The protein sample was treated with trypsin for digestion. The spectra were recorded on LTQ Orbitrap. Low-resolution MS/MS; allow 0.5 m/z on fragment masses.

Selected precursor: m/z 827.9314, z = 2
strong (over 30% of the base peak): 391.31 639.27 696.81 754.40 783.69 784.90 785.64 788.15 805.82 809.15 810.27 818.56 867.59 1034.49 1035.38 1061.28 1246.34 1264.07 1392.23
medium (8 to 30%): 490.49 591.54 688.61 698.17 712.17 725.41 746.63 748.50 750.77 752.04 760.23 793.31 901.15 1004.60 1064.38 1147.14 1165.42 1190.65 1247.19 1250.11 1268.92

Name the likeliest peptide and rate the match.
YVDSEGHLYTVPIR[+6.0201]
Probability: 99%

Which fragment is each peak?
391.31 y3
490.49 y4
591.54 y5
639.27 y11(2+)
696.81 y12(2+)
746.63 y13(2+)
754.40 y6
760.23 a7
788.15 b7
818.56 precursor-H2O(2+)
867.59 y7
901.15 b8
1004.60 y8
1061.28 y9
1064.38 b9
1165.42 b10
1190.65 y10

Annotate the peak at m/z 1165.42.
The signal at m/z 1165.42 is annotated b10: the first 10 residues (YVDSEGHLYT), charge 1+.